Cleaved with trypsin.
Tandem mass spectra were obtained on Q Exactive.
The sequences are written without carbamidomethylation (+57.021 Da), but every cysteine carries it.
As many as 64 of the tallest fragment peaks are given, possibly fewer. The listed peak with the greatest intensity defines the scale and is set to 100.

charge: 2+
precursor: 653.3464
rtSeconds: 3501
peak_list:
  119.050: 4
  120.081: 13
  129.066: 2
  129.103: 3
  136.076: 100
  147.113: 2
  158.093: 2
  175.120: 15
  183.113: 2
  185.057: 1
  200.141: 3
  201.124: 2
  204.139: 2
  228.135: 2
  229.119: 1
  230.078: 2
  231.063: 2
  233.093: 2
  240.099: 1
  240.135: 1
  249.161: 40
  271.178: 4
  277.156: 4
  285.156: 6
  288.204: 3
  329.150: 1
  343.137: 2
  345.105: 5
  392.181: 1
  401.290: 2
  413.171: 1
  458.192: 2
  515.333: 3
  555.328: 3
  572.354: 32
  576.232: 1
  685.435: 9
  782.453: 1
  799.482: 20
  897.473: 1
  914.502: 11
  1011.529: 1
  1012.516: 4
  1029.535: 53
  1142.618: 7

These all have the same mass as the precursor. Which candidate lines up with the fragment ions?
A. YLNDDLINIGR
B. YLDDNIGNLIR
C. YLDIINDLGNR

YLDDNIGNLIR, labeled B.

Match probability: 99%
Peak annotations: imm Y = 136.076 | y(9) = 1029.535 | a(2) = 249.161 | y(5) = 572.354 | y(7) = 799.482 | y(1) = 175.120 | y(8) = 914.502 | y(6) = 685.435 | y(10) = 1142.618 | int NIG = 285.156 | int DDN = 345.105 | y(9)-17 = 1012.516 | b(2) = 277.156 | y(2)-17 = 271.178 | y(5)-17 = 555.328 | int NI-28 = 200.141 | y(4) = 515.333 | y(2) = 288.204 | int LDDN = 458.192 | int NI = 228.135 | y(1)-17 = 158.093 | y(3) = 401.290 | int DN = 230.078 | int LD-28 = 201.124 | int DD = 231.063 | y(7)-17 = 782.453 | int LD = 229.119 | b(3) = 392.181 | y(9)-18 = 1011.529 | y(8)-17 = 897.473